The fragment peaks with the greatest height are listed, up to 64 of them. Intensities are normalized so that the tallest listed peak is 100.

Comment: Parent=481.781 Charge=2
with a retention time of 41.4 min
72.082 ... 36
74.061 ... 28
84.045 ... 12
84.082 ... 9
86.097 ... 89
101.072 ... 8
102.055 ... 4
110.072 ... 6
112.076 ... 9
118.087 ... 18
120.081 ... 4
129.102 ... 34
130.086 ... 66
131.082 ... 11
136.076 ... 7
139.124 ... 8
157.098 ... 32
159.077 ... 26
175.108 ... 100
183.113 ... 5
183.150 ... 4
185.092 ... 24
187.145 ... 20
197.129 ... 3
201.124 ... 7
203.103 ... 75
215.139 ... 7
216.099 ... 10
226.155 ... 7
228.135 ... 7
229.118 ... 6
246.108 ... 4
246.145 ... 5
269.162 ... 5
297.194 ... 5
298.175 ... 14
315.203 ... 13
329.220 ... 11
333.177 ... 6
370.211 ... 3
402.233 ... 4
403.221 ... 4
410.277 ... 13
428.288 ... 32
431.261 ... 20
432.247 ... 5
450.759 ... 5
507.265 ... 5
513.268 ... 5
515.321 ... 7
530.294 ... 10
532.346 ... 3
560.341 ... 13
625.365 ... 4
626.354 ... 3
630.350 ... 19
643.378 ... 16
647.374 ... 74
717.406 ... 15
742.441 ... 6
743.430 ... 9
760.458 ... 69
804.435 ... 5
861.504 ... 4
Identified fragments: 118.087 is y1 | 246.145 is y2 | 333.177 is y3 | 432.247 is y4 | 560.341 is y5 | 647.374 is y6 | 760.458 is y7 | 861.504 is y8 | 431.261 is y8++ | 203.103 is b2 | 403.221 is b4 | 717.406 is b7 | 228.135 is y2-H2O | 229.118 is y2-NH3 | 630.350 is y6-NH3 | 742.441 is y7-H2O | 743.430 is y7-NH3 | 185.092 is b2-H2O | 298.175 is b3-H2O | 74.061 is a1 | 175.108 is a2 | 183.113 is internal IS-H2O | 187.145 is internal TI-CO | 197.129 is internal TI-H2O | 201.124 is internal IS | 215.139 is internal TI | 216.099 is internal SQ | 297.194 is internal SKV-H2O | 315.203 is internal SKV | 329.220 is internal ISK | 402.233 is internal SKVS | 428.288 is internal ISKV | 72.082 is imm(V) | 84.045 is imm(Q-NH3) | 84.082 is imm(K-NH3) | 86.097 is imm(L/I) | 101.072 is imm(Q)
Top candidate: TTISKVSQV (0.99)
Mods: none
Calculated mass: 961.5444 Da
Cleavages seen: 8 of 8
From protein: WD repeat-containing protein 3 (WDR3, Q9UNX4)
Position in protein: 883-891
Organism: Homo sapiens

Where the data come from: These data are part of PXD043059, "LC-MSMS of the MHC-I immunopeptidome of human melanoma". Species sampled: Homo sapiens. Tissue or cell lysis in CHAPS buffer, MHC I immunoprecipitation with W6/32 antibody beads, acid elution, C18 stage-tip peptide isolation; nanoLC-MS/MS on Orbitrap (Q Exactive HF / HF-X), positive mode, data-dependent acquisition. Sample conditions: extract: MHC class I immunoprecipitated peptides. The samples were not digested with a protease.